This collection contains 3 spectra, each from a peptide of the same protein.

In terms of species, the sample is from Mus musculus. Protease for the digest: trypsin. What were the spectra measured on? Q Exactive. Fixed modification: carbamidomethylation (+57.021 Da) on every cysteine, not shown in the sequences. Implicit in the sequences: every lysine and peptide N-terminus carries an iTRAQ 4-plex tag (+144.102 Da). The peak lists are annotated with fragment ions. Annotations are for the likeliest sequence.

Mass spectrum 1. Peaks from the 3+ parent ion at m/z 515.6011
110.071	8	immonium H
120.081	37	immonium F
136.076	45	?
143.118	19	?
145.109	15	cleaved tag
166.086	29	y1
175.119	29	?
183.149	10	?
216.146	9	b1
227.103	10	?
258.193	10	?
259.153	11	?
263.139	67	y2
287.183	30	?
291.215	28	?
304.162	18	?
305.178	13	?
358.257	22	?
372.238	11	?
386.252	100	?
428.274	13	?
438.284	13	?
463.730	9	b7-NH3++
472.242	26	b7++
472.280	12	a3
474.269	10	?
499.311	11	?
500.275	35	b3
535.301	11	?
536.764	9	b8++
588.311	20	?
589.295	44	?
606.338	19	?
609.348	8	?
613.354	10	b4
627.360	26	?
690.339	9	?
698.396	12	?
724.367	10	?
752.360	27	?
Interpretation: AFHITNDEPIPF
Reliability: 0.99
Other contenders: none in contention

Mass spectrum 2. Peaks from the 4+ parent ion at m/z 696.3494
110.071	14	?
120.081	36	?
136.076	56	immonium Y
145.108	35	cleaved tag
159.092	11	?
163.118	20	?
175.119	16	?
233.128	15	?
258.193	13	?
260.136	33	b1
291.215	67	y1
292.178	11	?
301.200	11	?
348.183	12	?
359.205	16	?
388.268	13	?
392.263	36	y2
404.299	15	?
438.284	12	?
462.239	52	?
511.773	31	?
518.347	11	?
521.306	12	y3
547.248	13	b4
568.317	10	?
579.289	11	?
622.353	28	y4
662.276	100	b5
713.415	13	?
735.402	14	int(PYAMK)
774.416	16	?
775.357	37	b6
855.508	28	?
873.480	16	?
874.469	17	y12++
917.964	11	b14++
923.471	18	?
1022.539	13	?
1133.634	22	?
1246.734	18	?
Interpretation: N[+0.9840]GTEDLPYAMKPIDYYTETK
Reliability: 0.98
Other contenders: none in contention

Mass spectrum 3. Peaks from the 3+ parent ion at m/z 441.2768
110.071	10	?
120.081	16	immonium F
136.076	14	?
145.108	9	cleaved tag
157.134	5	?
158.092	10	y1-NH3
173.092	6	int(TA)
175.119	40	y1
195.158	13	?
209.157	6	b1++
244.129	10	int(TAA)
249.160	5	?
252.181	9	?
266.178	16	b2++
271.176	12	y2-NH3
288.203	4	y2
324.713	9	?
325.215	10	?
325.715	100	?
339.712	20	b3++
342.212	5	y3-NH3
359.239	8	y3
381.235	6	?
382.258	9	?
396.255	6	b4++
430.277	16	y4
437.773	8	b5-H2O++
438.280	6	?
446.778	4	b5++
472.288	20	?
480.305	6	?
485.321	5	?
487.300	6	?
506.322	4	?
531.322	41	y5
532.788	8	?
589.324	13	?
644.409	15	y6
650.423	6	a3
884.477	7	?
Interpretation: KNFLTAAIR
Reliability: 0.99
Other contenders: none in contention

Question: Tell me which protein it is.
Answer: Sterol-4-alpha-carboxylate 3-dehydrogenase, decarboxylating (Nsdhl, Q9R1J0).

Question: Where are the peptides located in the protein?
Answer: NGTEDLPYAMKPIDYYTETK (146-165), KNFLTAAIR (180-188), AFHITNDEPIPF (253-264).

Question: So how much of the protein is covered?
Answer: 41/362 residues (11%).